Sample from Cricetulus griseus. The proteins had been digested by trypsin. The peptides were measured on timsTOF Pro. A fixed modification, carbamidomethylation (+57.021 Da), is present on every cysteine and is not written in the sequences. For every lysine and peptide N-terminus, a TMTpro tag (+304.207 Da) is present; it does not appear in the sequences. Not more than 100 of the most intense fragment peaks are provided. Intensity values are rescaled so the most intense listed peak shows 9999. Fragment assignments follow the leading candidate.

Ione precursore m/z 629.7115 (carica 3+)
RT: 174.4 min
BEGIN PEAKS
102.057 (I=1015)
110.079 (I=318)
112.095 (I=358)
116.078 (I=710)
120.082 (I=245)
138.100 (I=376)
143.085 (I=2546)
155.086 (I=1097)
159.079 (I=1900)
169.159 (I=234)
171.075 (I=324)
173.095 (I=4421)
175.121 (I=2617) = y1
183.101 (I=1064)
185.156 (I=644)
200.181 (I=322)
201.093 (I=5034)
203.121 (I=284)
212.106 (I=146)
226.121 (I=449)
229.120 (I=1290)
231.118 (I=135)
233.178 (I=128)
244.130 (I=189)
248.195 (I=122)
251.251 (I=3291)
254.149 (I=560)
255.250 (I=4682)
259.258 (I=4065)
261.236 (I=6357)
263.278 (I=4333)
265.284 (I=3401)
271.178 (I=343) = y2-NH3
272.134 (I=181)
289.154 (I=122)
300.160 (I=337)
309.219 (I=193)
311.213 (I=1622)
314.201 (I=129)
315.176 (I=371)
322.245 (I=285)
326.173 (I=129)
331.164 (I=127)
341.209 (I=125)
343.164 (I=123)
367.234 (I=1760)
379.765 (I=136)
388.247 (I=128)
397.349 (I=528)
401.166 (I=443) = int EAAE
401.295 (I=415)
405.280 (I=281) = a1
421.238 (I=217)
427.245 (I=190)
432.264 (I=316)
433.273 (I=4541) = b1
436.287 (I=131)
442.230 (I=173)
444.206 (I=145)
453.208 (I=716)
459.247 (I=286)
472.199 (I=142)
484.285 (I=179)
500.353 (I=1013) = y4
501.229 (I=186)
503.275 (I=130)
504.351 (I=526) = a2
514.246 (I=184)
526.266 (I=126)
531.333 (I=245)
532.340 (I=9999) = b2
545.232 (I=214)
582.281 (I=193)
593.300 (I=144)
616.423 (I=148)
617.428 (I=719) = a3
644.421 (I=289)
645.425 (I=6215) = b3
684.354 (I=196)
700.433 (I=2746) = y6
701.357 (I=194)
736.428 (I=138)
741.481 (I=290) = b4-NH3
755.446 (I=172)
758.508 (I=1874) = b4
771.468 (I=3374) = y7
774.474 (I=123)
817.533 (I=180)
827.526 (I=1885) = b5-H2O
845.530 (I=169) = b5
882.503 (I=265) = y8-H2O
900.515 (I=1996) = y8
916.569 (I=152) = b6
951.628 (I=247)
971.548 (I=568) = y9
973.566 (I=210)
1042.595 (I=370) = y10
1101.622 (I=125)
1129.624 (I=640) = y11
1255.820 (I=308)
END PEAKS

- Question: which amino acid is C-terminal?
  Arginine, R.

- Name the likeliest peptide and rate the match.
    QVLLSAAEAAEVILR 99%

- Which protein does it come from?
  T-complex protein 1 subunit beta (Cct2, G3HZ42), residues 502 to 516.

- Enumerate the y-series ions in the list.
  y1, y4, y6, y7, y8, y9, y10 and y11.

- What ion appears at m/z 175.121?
  The signal at m/z 175.121 corresponds to y1, namely the last residue (R), charge 1+.

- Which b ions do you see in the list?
  b1, b2, b3, b4, b5 and b6.